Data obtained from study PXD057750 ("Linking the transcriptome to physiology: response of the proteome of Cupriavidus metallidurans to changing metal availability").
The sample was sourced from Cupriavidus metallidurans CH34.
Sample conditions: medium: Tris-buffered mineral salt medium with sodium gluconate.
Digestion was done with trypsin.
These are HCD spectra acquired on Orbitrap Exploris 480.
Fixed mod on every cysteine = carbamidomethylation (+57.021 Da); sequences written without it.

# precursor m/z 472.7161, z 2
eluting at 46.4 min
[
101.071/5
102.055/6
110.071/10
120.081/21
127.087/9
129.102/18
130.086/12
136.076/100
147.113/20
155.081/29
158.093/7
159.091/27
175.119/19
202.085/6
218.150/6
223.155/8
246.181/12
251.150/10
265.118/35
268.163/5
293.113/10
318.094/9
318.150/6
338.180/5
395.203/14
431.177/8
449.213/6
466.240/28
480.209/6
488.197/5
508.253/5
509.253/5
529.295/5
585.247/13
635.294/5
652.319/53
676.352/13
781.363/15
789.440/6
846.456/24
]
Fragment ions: 136.076 = immonium Y, 652.319 = y5+, 265.118 = a2+, 466.240 = y4+, 159.091 = immonium W, 175.119 = y1+, 781.363 = y6+, 395.203 = y3+, 293.113 = b2+, 158.093 = y1-NH3+, 318.150 = y5-NH3++, 449.213 = y4-NH3+, 102.055 = immonium E, 635.294 = y5-NH3+, 338.180 = y2+
Candidates:
* YEWAGYR 0.99
PTMs: none; Formula: C45H57N11O12; Mass error: -1.2 ppm; Source protein: Penicillin amidase (Peptidase S45) (Rmet_5635, Q1LBI2); Measured neutral mass: 943.418 Da